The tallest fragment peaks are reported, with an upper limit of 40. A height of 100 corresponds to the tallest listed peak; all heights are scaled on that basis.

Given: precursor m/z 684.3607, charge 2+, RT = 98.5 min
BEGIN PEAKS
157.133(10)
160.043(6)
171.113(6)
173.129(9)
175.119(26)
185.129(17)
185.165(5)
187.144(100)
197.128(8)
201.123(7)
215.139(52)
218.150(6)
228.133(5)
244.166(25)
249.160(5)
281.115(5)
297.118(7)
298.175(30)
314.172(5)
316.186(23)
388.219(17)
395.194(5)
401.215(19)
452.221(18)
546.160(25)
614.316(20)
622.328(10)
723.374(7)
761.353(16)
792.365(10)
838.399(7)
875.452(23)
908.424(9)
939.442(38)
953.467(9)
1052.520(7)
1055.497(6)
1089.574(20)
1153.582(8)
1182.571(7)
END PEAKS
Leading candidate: TITITDTGIGM(+15.99)TK
Confidence: about even
Lower-ranked matches: TLTITDTGIGM(+15.99)TK (about even)
Precursor neutral mass: 1366.707 Da
Fragment assignments (top candidate): 171.113: internal GI | 187.144: a2 | 197.128: b2-H2O | 215.139: b2 | 228.133: internal GIG | 298.175: b3-H2O | 316.186: b3 | 388.219: y4-CH4SO | 395.194: y3 | 452.221: y4 | 622.328: y6 | 723.374: y7 | 838.399: y8 | 875.452: y9-CH4SO | 939.442: y9 | 1052.520: y10 | 1089.574: y11-CH4SO | 1153.582: y11

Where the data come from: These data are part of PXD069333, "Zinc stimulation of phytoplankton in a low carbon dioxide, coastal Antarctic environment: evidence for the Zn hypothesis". Enzymatic digestion was performed using trypsin. Recorded on Orbitrap Fusion.